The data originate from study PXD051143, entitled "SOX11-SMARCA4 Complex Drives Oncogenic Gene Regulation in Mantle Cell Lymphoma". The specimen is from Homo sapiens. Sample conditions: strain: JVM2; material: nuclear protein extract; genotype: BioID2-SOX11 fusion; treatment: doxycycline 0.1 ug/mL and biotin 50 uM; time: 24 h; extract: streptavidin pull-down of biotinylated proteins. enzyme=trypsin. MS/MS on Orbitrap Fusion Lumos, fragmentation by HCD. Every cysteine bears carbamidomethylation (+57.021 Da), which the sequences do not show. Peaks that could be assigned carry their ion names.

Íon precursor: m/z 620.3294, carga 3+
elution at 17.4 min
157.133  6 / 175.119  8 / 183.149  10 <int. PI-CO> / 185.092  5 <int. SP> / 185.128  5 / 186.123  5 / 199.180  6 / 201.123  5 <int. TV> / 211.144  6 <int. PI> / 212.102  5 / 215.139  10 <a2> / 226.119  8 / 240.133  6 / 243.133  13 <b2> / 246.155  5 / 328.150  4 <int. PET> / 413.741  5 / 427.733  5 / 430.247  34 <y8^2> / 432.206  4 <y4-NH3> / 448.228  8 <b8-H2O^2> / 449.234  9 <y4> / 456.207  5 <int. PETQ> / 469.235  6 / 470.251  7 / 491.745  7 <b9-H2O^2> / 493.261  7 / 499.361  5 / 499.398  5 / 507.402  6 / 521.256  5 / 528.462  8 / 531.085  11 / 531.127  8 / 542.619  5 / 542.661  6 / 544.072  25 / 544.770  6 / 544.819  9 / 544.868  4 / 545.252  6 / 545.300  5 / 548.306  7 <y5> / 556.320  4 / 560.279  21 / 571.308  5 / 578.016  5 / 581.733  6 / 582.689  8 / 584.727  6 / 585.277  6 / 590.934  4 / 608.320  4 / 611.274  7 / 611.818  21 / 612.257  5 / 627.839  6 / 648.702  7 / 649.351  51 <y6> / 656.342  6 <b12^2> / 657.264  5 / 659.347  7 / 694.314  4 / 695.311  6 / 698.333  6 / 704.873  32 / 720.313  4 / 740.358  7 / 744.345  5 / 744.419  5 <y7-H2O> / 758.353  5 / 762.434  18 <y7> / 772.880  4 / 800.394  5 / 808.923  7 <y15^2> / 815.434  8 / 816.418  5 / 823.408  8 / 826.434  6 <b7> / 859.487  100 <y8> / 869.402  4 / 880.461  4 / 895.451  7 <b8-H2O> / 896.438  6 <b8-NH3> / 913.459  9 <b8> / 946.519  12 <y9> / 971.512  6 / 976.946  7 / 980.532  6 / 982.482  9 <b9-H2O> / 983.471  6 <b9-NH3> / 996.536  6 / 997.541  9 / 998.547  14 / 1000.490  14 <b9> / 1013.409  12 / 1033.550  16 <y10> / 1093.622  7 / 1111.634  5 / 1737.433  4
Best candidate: LEKPETQSSPITVQSSK (firm)
Modified residues: none | Matched intensity: 44% | Backbone bonds with an ion: 8 of 16 | Protein's organism: Homo sapiens